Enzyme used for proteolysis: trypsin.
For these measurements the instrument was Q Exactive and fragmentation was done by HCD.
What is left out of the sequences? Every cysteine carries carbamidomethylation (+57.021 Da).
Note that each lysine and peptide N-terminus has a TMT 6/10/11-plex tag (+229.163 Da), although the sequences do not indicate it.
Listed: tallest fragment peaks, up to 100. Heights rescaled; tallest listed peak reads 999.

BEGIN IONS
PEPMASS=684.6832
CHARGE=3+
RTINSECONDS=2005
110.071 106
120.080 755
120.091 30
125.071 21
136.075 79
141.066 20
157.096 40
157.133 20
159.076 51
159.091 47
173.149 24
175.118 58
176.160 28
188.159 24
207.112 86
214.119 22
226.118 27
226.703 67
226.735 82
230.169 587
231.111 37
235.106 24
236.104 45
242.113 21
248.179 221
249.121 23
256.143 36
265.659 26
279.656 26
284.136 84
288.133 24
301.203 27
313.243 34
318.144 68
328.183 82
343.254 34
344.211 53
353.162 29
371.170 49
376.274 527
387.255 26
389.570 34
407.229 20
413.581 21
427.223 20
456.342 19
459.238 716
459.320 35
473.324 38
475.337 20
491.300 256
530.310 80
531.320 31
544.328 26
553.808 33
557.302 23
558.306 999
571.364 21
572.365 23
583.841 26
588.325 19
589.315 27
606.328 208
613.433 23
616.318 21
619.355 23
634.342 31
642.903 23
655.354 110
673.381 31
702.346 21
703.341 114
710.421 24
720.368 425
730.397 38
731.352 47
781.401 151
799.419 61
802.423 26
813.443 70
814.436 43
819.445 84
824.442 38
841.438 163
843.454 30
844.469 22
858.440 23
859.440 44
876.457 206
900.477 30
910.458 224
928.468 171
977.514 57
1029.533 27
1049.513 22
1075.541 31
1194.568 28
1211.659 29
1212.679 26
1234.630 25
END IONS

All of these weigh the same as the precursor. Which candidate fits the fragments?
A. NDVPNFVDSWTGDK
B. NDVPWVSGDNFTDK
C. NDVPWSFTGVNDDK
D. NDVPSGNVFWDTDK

The answer is C.

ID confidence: 0.99
Peak assignments: 376.274 = y1, 491.300 = y2, 606.328 = y3, 720.368 = y4, 819.445 = y5, 876.457 = y6, 977.514 = y7, 344.211 = b1, 459.238 = b2, 558.306 = b3, 655.354 = b4, 841.438 = b5, 928.468 = b6, 1075.541 = b7, 588.325 = y3-H2O, 703.341 = y4-NH3, 858.440 = y6-H2O, 859.440 = y6-NH3, 1194.568 = y9-NH3, 910.458 = b6-H2O, 530.310 = a3, 813.443 = a5, 900.477 = a6, 141.066 = int(TG-H2O), 157.096 = int(GV), 159.076 = int(TG), 207.112 = int(SF-CO), 214.119 = int(VN), 231.111 = int(FT-H2O), 235.106 = int(SF), 249.121 = int(FT), 256.143 = int(PW-CO), 284.136 = int(PW), 353.162 = int(PWS-H2O), 371.170 = int(PWS), 120.080 = imm. F, 159.091 = imm. W, 230.169 = intact tag, 531.320 = a3 M+1, 814.436 = a5 M+1